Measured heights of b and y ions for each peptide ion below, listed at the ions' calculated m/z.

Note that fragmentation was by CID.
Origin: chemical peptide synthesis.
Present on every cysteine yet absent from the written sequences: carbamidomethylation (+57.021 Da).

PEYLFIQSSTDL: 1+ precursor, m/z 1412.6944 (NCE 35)
(1281.600;100) = b11
(763.383;42) = y7
(891.461;39) = b7
(650.299;35) = y6
(978.493;27) = b8
(1065.525;10) = b9
(503.250;7) = b4
(1166.573;6) = b10
(910.452;5) = y8
(1023.536;5) = y9
(1186.599;4) = y10
(1315.642;2) = y11
(522.241;1) = y5

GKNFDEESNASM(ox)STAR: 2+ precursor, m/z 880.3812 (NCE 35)
(1198.500;100) = y11
(1069.458;63) = y10
(940.415;59) = y9
(562.262;48) = b5
(1313.527;48) = y12
(668.303;41) = y6
(853.383;37) = y8
(739.340;30) = y7
(1460.596;30) = y13
(434.236;22) = y4
(691.305;19) = b6
(1021.422;19) = b9
(1092.459;19) = b10
(1574.639;19) = y14
(581.271;15) = y5
(820.347;15) = b7
(787.823;11) = y14^2+
(1326.527;11) = b12
(347.204;7) = y3
(447.235;7) = b4
(851.870;7) = y15^2+
(907.379;7) = b8
(1179.491;7) = b11
(1585.643;7) = b15
(300.167;4) = b3

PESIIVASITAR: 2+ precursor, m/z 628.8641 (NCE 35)
(717.425;100) = y7
(830.509;82) = y8
(618.357;65) = y6
(1030.625;60) = y10
(547.320;47) = y5
(540.303;40) = b5
(427.219;25) = b4
(710.408;21) = b7
(227.103;19) = b2
(943.594;16) = y9
(314.135;15) = b3
(347.204;15) = y3
(639.371;15) = b6
(460.288;13) = y4
(797.440;5) = b8
(1159.668;5) = y11
(246.156;4) = y2
(1011.572;4) = b10
(910.524;2) = b9

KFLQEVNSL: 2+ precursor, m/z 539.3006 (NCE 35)
(745.424;100) = b6
(473.753;69) = b8^2+
(859.467;49) = b7
(517.313;42) = b4
(333.177;34) = y3
(646.356;29) = b5
(946.499;29) = b8
(219.134;25) = y2
(389.255;22) = b3
(561.288;20) = y5
(689.346;20) = y6
(432.245;12) = y4
(430.237;7) = b7^2+
(276.171;5) = b2
(802.430;5) = y7

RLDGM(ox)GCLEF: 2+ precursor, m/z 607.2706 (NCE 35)
(524.731;100) = b9^2+
(919.412;32) = b8
(589.276;28) = b5
(1048.455;22) = b9
(460.210;20) = b8^2+
(806.328;16) = b7
(442.241;13) = b4
(295.129;6) = y2
(385.219;6) = b3
(408.213;4) = y3
(270.192;3) = b2
(403.668;3) = b7^2+
(568.244;2) = y4
(625.265;2) = y5
(646.298;2) = b6
(772.300;2) = y6
(829.322;2) = y7
(944.349;2) = y8

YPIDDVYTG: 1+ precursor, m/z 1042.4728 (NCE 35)
(703.330;100) = b6
(866.393;52) = b7
(604.261;38) = b5
(967.441;22) = b8
(489.234;19) = b4
(879.409;7) = y8
(374.207;5) = b3
(669.273;3) = y6
(340.150;1) = y3

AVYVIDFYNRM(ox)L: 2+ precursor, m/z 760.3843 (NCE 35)
(694.837;100) = b11^2+
(712.345;39) = y5
(974.440;35) = y7
(621.319;34) = b10^2+
(549.281;29) = y4
(433.245;19) = b4
(971.487;19) = b8
(1087.524;19) = y8
(1241.631;19) = b10
(546.329;18) = b5
(808.424;18) = b7
(859.413;16) = y6
(724.866;15) = y11^2+
(675.332;14) = y10^2+
(661.356;12) = b6
(334.176;9) = b3
(435.238;6) = y3
(1186.593;6) = y9
(279.137;5) = y2
(1085.530;5) = b9
(1388.667;2) = b11
(430.210;1) = y6^2+
(544.266;1) = y8^2+